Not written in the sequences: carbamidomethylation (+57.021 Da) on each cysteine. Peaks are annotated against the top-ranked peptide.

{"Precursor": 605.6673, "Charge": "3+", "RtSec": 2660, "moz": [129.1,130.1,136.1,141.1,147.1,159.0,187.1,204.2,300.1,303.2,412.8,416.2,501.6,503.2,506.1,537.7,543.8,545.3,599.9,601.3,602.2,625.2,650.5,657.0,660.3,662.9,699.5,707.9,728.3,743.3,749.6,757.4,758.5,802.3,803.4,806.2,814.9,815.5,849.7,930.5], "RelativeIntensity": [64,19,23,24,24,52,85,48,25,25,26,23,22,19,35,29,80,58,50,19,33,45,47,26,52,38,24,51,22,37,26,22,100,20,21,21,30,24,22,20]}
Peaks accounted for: 147.1 [y1 +K]; 204.2 [y2 +G]; 303.2 [y3 +V]; 416.2 [y4 +L]; 545.3 [y5 +E]; 660.3 [y6 +N[Deamidated]]; 930.5 [y9 +GNV]; 650.5 [y12^2+ +KIK]; 707.9 [y13^2+ +D]; 758.5 [y14^2+ +T]; 506.1 [y14^3+]; 814.9 [y15^2+ +L]; 543.8 [y15^3+]; 187.1 [b2 +GE]; 300.1 [b3 +L]; 757.4 [b7]; 129.1 [y1-H2O]; 749.6 [y14-H2O^2+]; 159.0 [a2]; 599.9 [precursor-H2O^3+]
Top hit: GELTDKIKGNVN[Deamidated]ELVGK
Assignment confidence: 98%
Monoisotopic mass: 1813.9785 Da | Backbone bonds with an ion: 12 of 16 | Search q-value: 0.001 | Measured neutral mass: 1813.980 Da | Order taken from the database: G1-E2, K6-I7, G9-V11

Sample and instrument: Organisms in this study: Rhizobium sp. Leaf68 and Sphingomonas sp. Leaf257. For digestion, trypsin was used. Fragment spectra were generated by HCD and measured on Orbitrap Fusion. Expect fragment mass errors of up to 0.5 m/z.